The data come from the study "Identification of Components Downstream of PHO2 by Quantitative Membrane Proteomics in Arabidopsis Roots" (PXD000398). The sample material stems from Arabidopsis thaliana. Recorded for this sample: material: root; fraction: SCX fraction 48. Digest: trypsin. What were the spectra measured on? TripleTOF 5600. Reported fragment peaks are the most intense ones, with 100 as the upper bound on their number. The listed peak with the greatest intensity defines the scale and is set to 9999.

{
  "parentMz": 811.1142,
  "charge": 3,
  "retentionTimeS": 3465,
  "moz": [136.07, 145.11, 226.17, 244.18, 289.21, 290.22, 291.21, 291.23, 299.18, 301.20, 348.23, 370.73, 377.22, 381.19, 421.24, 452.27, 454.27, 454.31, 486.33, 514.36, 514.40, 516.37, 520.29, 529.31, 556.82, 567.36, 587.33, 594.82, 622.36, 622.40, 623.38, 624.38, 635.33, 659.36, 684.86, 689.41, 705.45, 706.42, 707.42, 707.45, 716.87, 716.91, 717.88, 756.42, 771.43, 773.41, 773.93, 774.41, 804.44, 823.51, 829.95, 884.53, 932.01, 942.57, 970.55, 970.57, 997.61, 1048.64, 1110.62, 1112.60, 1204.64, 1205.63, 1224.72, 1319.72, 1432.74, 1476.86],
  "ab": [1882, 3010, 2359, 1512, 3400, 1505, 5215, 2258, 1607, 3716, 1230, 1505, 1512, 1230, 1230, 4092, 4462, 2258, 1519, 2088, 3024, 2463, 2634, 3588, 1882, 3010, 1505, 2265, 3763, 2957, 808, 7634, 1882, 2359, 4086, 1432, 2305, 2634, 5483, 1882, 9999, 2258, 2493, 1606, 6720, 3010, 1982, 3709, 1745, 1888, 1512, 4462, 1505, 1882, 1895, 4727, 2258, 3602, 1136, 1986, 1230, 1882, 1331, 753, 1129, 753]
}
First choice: (itraq4)-VK(itraq4)PETESM(ox)IDLLM(ox)GIYK(itraq4)
How sure: 98%
Modified residues: an iTRAQ 4-plex tag on the N-terminus, an iTRAQ 4-plex tag on K2, oxidation on M8, oxidation on M13 and an iTRAQ 4-plex tag on K17 | Calculated monoisotopic mass: 2430.3115 Da | Share of listed intensity explained: 24% | Backbone bonds with an ion: 9 of 16
Assignments:
y2 454.27
y3 567.36
y4 624.38
y5 771.43
y7 997.61
y8 1112.60
y8^2 556.82
b1 244.18
b2 516.37
b9 1319.72
b10^2 717.88
b11^2 774.41
b8-H2O^2 594.82